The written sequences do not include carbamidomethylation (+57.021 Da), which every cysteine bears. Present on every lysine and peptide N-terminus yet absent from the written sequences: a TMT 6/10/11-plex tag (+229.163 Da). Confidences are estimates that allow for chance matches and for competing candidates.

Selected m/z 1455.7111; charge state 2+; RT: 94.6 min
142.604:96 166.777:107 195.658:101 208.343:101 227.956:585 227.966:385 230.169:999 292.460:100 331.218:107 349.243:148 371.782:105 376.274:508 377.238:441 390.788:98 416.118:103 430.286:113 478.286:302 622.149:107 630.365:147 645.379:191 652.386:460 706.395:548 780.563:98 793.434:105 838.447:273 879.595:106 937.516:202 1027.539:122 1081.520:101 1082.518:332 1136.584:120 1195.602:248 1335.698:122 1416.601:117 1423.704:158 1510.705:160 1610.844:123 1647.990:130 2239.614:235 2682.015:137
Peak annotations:
230.17	whole tag
331.22	b1
376.27	y1
430.29	b2
630.37	b4
645.38	y4
793.43	b5
1027.54	b7
Peptide call: TVAEYYAEYAALFDGSGNNPGDK 90%
Mods: only the fixed ones | Calculated mass: 2909.4125 Da | Precursor mass error: -1.7 ppm | Intensity explained: 26% | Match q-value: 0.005 | Measured neutral mass: 2909.408 Da

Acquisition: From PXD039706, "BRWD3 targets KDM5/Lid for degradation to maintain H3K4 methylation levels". This one is from Drosophila melanogaster. The sample: material: embryos; time: 18-24 h after egg laying; extract: anti-HA immunoprecipitation; mixed conditions: BRWD3-HA IP and Oregon-R control IP, 3 replicates each. Proteins were cut into peptides with trypsin. Note that the data were acquired on Orbitrap Fusion with HCD fragmentation.